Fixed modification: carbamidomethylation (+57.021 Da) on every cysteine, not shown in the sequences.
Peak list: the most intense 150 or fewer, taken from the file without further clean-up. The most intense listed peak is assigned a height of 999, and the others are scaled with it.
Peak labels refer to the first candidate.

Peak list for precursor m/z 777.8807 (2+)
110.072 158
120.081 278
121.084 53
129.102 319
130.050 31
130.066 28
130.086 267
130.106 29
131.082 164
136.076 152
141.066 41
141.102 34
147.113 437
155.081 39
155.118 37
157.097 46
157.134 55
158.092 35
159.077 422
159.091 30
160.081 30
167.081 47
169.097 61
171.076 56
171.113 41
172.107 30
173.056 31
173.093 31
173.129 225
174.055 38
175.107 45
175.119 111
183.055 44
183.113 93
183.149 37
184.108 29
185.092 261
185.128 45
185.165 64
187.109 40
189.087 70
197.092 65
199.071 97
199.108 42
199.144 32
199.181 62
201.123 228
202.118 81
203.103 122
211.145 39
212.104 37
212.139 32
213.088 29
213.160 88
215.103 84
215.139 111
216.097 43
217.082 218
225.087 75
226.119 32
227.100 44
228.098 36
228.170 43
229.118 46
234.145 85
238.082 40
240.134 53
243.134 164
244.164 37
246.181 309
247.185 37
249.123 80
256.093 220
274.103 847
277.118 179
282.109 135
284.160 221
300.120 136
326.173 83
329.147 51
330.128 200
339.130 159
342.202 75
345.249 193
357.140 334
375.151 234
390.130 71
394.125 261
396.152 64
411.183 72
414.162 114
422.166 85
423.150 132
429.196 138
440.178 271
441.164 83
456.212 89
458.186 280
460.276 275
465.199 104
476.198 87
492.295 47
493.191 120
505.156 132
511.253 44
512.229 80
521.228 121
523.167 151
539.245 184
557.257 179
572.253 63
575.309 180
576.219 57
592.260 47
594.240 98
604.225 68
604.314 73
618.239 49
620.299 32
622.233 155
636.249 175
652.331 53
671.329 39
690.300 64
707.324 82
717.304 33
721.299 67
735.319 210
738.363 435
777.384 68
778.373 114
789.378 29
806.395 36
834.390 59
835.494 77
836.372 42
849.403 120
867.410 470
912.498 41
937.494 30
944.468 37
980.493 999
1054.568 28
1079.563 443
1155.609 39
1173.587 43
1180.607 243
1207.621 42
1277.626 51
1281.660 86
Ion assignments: 147.113 (y1 +K); 246.181 (y2 +V); 345.249 (y3 +V); 460.276 (y4 +D); 575.309 (y5 +D); 738.363 (y6 +Y); 867.410 (y7 +E); 980.493 (y8 +L); 1079.563 (y9 +V); 1180.607 (y10 +T); 1281.660 (y11 +T); 159.077 (b2 +TG); 274.103 (b3 +D); 375.151 (b4 +T); 476.198 (b5 +T); 129.102 (y1-H2O); 130.086 (y1-NH3); 228.170 (y2-H2O); 849.403 (y7-H2O); 141.066 (b2-H2O); 256.093 (b3-H2O); 357.140 (b4-H2O); 458.186 (b5-H2O); 557.257 (b6-H2O); 131.082 (a2); 173.056 (int GD); 173.129 (int TV-CO); 175.107 (int TT-CO); 183.113 (int TV-H2O); 185.092 (int TT-H2O); 185.165 (int VL-CO); 187.109 (int DV-CO); 189.087 (int DT-CO); 199.071 (int DT-H2O); 199.144 (int VV); 201.123 (int TV); 203.103 (int TT); 213.160 (int VL); 215.103 (int DV); 215.139 (int LE-CO); 217.082 (int DT); 243.134 (int LE); 330.128 (int DDV); 342.202 (int VLE); 394.125 (int YDD); 429.196 (int DDVV); 493.191 (int YDDV); 521.228 (int LEYD); 523.167 (int EYDD); 136.076 (imm Y); 160.081 (b2 13C); 247.185 (y2 13C)
Shortlist:
- TGDTTVLEYDDVVK [0.99]
PTMs: none | Elemental formula: C67H107N15O27 | Precursor mass error: +0.5 ppm | Share of listed intensity explained: 61% | Bonds covered: 12 of 13 | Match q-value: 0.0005 | Peptide ends: one end was not made by the enzyme | Stretches of unproven order: T1-G2

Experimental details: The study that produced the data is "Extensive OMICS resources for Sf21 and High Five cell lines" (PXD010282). The study covers Spodoptera frugiperda and Trichoplusia ni. Recorded for this sample: strain: Sf21; material: cells; extract: tryptic peptides, high pH reversed-phase prefractionated; method: MaxQuant Andromeda peak list, HCD FTMS. enzyme=trypsin. These are deconvoluted peaks, so an ion of higher charge, the precursor included, can appear at its 1+ m/z.